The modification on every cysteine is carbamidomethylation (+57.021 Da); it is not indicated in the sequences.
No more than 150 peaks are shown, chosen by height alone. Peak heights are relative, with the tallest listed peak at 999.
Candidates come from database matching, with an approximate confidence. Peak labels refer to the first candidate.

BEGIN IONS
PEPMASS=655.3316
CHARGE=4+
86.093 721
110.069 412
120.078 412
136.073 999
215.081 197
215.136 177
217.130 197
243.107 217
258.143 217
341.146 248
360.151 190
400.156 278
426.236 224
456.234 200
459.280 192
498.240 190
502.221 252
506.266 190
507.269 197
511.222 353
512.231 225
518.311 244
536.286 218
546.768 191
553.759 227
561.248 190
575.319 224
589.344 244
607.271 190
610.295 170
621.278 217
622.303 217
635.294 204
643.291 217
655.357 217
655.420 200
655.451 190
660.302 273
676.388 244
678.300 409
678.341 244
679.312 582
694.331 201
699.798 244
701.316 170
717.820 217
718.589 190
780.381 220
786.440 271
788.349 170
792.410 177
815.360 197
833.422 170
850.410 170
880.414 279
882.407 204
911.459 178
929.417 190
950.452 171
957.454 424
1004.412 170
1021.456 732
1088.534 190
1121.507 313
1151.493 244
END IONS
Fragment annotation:
m/z 518.311: y4
m/z 589.344: y5 +A
m/z 676.388: y6 +S
m/z 258.143: b3 +SGL
m/z 506.266: b5 +FT
m/z 850.410: b8 +NTE
m/z 815.360: b15²⁺
m/z 929.417: b9-H2O
m/z 86.093: imm(L/I)
m/z 110.069: imm(H)
Call: SGLFTNTEPHSITEDVTISAVMLR [high, 90%]
Monoisotopic mass: 2617.3058 Da | Error: -3.2 ppm | Bonds covered: 7 of 23 | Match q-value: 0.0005 | Source protein: Nuclear pore complex protein Nup107 (NUP107, P57740) | Protein positions: 119-142 | Precursor neutral mass: 2617.297 Da | Residues whose order the peaks leave open: S1-L3, F4-T5, N6-E8, P9-D15, V16-I18, V21-R24

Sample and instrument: Species of origin: Homo sapiens. Sample conditions: strain: 414C2 induced pluripotent stem cell line; material: cells. Cleaved with trypsin. MS used: TripleTOF 5600.